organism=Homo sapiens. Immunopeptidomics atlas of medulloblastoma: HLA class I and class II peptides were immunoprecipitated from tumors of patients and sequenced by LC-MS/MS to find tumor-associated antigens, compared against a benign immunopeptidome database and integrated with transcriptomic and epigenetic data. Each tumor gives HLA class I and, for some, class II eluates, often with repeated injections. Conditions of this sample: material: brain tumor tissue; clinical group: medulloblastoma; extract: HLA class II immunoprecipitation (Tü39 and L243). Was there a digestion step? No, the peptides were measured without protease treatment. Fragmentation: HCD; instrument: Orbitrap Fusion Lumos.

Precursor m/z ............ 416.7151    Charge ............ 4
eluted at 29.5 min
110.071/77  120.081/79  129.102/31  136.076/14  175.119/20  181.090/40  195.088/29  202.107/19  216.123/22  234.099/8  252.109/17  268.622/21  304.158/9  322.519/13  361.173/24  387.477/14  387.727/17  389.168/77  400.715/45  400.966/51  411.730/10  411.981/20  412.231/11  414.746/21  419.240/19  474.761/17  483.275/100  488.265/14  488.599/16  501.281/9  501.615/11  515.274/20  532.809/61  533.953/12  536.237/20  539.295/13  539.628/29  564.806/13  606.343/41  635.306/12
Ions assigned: 175.12 -> y1 +R | 419.24 -> y3 +PF | 515.27 -> y8(2+) | 564.81 -> y9(2+) +V | 195.09 -> b2 +HG | 252.11 -> b3 +G | 389.17 -> b4 +H | 536.24 -> b5 +F | 268.62 -> b5(2+) | 635.31 -> b6 +V | 483.28 -> y8-CH4SO(2+) | 532.81 -> y9-CH4SO(2+) | 234.10 -> b3-H2O | 361.17 -> a4 | 400.72 -> precursor-CH4SO(4+) | 110.07 -> imm H | 120.08 -> imm F | 400.97 -> precursor-CH4SO(4+) iso1
Proposed peptide: HGGHFVHM[Oxidation]RGLPFR (very strong)
PTMs: oxidation on M8
Formula: C75H110N26O16S
Error: -0.1 ppm
Intensity explained: 63%
Backbone bonds with an ion: 7 of 13
From protein: Heterogeneous nuclear ribonucleoprotein H3 (HNRNPH3, P31942)
Measured neutral mass: 1662.831 Da
Residues whose order the peaks leave open: H1-G2, H7-L11, P12-F13